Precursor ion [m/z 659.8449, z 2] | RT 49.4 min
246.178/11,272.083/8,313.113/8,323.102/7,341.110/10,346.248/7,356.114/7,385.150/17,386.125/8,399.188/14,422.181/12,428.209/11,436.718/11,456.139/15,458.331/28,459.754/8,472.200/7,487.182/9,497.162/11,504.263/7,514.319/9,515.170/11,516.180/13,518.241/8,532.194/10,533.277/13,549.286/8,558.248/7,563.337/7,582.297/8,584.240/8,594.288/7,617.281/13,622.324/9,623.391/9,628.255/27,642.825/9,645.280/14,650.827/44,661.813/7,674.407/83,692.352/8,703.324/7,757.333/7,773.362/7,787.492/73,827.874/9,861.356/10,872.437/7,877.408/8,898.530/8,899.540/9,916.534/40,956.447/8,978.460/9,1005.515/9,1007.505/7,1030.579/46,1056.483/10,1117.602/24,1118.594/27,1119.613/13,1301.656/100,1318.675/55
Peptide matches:
- SNSNELSEIVVK - secure, 99%
Theoretical neutral mass: 1317.6776 Da | Share of listed intensity explained: 47% | Observed mass: 1317.675 Da | Specificity: one end was not made by the enzyme | Stretches of unproven order: S1-N2, S7-E8, I9-V10, V11-K12
Labelled peaks:
| m/z | ion |
|---|---|
| 246.178 | y2 |
| 272.083 | b3-NH3 |
| 385.150 | b4-H2O |
| 386.125 | b4-NH3 |
| 458.331 | y4 |
| 515.170 | b5-NH3 |
| 532.194 | b5 |
| 628.255 | b6-NH3 |
| 645.280 | b6 |
| 674.407 | y6 |
| 787.492 | y7 |
| 861.356 | b8 |
| 898.530 | y8-H2O |
| 899.540 | y8-H2O isotope |
| 916.534 | y8 |
| 1030.579 | y9 |
| 1056.483 | b10-NH3 |
| 1117.602 | y10 |
| 1318.675 | prec |

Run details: The sample analysed here came from Flavobacterium johnsoniae. Sample conditions: medium: CYE medium. The proteins were cleaved with trypsin. Instrument used: timsTOF Pro.